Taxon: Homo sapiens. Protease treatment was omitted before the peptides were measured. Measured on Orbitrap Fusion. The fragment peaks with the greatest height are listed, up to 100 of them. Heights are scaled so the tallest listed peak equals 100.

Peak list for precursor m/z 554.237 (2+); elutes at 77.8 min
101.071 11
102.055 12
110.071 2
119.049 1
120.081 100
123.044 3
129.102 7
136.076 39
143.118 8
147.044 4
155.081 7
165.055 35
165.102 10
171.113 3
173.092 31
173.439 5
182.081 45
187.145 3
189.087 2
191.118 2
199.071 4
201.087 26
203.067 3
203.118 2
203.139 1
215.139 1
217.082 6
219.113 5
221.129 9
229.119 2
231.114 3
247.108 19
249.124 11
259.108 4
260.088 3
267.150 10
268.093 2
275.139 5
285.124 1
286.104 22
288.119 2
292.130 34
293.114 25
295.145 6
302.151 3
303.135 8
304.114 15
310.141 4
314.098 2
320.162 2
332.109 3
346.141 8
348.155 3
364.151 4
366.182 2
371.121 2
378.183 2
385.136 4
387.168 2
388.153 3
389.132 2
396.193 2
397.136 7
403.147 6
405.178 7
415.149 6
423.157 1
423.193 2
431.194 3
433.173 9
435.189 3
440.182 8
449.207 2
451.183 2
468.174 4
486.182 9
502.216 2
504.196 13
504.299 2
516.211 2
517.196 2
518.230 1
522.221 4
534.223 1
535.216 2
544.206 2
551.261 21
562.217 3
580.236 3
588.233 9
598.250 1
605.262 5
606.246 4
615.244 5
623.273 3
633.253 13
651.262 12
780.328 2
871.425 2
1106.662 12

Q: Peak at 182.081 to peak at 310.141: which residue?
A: Between the peaks lies a gap of 128.060, matching glutamine (Q), for which the residue mass is 128.059.

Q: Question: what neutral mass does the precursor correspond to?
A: From (m/z − 1.00728) × 2 we get 1106.459 Da.

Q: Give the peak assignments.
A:
101.071: imm. Q
102.055: imm. E
120.081: imm. F
136.076: imm. Y
173.092: a2+
182.081: y1+
189.087: internal ES-CO
199.071: internal ES-H2O
201.087: b2+
203.067: internal SD
217.082: internal ES
221.129: internal TF-CO
231.114: internal TF-H2O
249.124: internal TF
267.150: internal FF-CO
286.104: internal SDT-H2O
288.119: b3+
292.130: y2-H2O+
293.114: y2-NH3+
295.145: internal FF
304.114: internal SDT
310.141: y2+
314.098: internal ESD-H2O
332.109: internal ESD
346.141: internal DTF-H2O
364.151: internal DTF
378.183: internal TFF-H2O
385.136: b4-H2O+
396.193: internal TFF
403.147: b4+
440.182: y3-NH3+
451.183: internal SDTF
486.182: b5-H2O+
504.196: b5+
633.253: b6-H2O+
651.262: b6+
780.328: b7-H2O+

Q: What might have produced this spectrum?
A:
* AESDTFFQY [very high, 99%]

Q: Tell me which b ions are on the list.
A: b2, b3, b4, b5 and b6.

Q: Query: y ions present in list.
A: y1 and y2.